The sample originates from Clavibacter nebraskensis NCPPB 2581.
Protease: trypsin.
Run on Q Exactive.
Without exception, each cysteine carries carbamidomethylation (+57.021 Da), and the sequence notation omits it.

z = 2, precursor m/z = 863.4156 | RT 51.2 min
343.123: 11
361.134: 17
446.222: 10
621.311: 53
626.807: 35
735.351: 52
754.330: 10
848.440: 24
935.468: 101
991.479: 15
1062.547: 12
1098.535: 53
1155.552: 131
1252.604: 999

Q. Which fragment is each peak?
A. 621.311 y4, 735.351 y5, 848.440 y6, 935.468 y7, 1098.535 y8, 1155.552 y9, 1252.604 y10, 626.807 y10(2+), 361.134 b4, 343.123 b4-H2O

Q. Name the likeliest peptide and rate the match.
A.
1. SASDLPGYSLNPYWR, probability 0.99

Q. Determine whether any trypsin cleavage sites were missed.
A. Zero.